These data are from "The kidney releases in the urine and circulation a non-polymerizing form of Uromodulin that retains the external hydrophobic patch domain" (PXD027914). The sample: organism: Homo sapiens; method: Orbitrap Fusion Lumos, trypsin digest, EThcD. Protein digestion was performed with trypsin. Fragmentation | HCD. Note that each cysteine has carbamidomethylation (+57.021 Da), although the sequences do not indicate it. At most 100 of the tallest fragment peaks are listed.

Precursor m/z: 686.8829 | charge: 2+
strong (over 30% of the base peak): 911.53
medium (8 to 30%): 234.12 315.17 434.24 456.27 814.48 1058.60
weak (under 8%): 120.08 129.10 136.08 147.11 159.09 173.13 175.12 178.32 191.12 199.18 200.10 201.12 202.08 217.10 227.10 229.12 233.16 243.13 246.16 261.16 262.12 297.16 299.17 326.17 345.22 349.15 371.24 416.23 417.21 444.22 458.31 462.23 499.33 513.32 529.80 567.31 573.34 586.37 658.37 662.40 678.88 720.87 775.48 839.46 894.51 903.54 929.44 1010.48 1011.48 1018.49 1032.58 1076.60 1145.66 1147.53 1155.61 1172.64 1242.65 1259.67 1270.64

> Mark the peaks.
175.12 [y(1) +R], 246.16 [y(2) +A], 345.22 [y(3) +V], 458.31 [y(4) +L], 586.37 [y(5) +Q], 814.48 [y(7) +EV], 911.53 [y(8) +P], 456.27 [y(8) 2+], 1058.60 [y(9) +F], 529.80 [y(9) 2+], 1172.64 [y(10) +N], 1259.67 [y(11) +S], 201.12 [b(2) +LS], 315.17 [b(3) +N], 462.23 [b(4) +F], 894.51 [y(8)-NH3], 1155.61 [y(10)-NH3], 1242.65 [y(11)-NH3], 297.16 [b(3)-H2O], 444.22 [b(4)-H2O], 173.13 [a(2)], 434.24 [a(4)], 202.08 [SN internal], 227.10 [PE internal], 234.12 [NF-CO internal], 262.12 [NF internal], 326.17 [PEV internal], 349.15 [SNF internal], 567.31 [PEVQL internal], 120.08 [imm(F)]

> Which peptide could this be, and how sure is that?
LSNFPEVQLVAR (prob. 0.99)
Further peaks fit a co-eluting peptide: DLLEQLYKPVR, 2+, precursor 687.39. Ions: 229.12 [b(2)], 371.24 [y(3)], 499.33 [y(4)], 662.40 [y(5)], 775.48 [y(6)], 903.54 [y(7)], 1032.58 [y(8)], 1145.66 [y(9)]